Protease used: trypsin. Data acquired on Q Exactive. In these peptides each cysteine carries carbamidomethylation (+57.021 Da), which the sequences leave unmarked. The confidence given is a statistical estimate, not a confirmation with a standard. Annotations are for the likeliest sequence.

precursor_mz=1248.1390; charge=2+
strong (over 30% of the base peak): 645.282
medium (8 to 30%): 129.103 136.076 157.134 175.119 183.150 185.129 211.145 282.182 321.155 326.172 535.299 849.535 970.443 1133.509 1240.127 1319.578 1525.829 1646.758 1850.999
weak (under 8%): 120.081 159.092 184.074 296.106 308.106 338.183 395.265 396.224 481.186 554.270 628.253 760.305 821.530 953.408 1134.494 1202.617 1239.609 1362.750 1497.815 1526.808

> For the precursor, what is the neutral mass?
The expression (m/z − 1.00728) × 2 evaluates to 2494.263 Da.

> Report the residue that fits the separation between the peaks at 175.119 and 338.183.
Between the peaks lies a gap of 163.064, matching tyrosine (Y), for which the residue mass is 163.063.

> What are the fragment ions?
120.081 Imm-F; 136.076 Imm-Y; 157.134 a2+; 159.092 Imm-W; 175.119 y1+; 183.150 internal-LP-CO; 185.129 b2+; 211.145 internal-LP; 282.182 internal-PIA; 308.106 internal-FC; 321.155 y2-NH3+; 326.172 internal-PLD; 338.183 y2+; 395.265 b4+; 396.224 internal-PIAN; 481.186 y3-NH3+; 628.253 y4-NH3+; 645.282 y4+; 760.305 y5+; 821.530 a8+; 849.535 b8+; 953.408 y7-NH3+; 970.443 y7+; 1133.509 y8+; 1239.609 parent-NH3++; 1319.578 y9+; 1362.750 b12+; 1525.829 b13+; 1646.758 y12+; 1850.999 b16+

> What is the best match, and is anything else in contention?
ALLPIANRPMVWYPLDFCYR
Estimated confidence: 0.99
Also possible: n/a